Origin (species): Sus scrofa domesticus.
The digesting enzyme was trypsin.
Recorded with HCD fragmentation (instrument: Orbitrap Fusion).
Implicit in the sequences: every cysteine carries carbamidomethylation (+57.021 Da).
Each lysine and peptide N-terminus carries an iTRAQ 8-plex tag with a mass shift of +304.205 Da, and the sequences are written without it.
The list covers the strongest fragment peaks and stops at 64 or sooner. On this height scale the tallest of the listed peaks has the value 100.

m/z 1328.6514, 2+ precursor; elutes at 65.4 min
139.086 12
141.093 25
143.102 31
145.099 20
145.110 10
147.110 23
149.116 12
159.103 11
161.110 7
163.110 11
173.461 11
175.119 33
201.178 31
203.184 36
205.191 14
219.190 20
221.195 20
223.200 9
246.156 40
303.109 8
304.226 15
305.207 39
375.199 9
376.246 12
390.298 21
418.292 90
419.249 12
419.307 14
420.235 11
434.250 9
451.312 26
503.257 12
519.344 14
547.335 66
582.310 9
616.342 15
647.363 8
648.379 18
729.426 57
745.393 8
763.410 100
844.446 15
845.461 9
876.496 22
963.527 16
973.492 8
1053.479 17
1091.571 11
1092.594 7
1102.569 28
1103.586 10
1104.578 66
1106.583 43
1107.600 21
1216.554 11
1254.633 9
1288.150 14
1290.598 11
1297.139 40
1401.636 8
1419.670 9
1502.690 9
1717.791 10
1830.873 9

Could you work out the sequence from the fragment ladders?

The precursor ion (m/z 1328.6514, charge 2+) has a neutral mass of 2655.288 Da.

y fragments, read from the C-terminus, starting with one water and one proton (19.018):
y1 175.119: +156.101 = R
y2 246.156: +71.037 = A
y3 375.199: +129.043 = E
y4 503.257: +128.058 = Q
y5 616.342: +113.085 = L/I
y6 729.426: +113.084 = L/I
y7 844.446: +115.020 = D
y8 973.492: +129.046 = E
y ion 1290.598: +317.106 = a gap that could be M + W
What is left from the last y ion to MH+: 1365.70 = an unread stretch

b series (read from the N-terminus; start 1.007, a proton):
b1 418.292: +417.285 = L/I with the terminal +304.21
b2 547.335: +129.043 = E
b3 648.379: +101.044 = T
b4 763.410: +115.031 = D
b5 876.496: +113.086 = L/I
b6 963.527: +87.031 = S
b7 1091.571: +128.044 = Q

From b 1091.571, y 1290.598 and the neutral mass: 275.13 = a gap that could be F + Q

Reading, N- to C-terminus: LETDLSQ{275.13}{317.106}EDLLQEAR (unresolved stretches are given as masses). L = Leu or Ile.

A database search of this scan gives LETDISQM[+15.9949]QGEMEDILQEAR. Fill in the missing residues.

Gap 275.13 -> M[+15.9949]Q (275.094)
Gap 317.106 -> GEM (317.105)
Total: 2655.267 Da calculated, 2655.288 Da from the precursor.

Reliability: good, 90%
Fragment matches:
- y_1, 175.119
- y_2, 246.156
- y_3, 375.199
- a_1, 390.298
- b_1, 418.292
- y_4, 503.257
- a_2, 519.344
- b_2, 547.335
- y_5, 616.342
- b_3, 648.379
- y_6, 729.426
- b_4-H2O, 745.393
- b_4, 763.410
- y_7, 844.446
- b_5, 876.496
- b_6, 963.527
- y_8, 973.492
- b_7, 1091.571
- y_10-NH3, 1216.554
- y_11, 1290.598
- y_12-NH3, 1401.636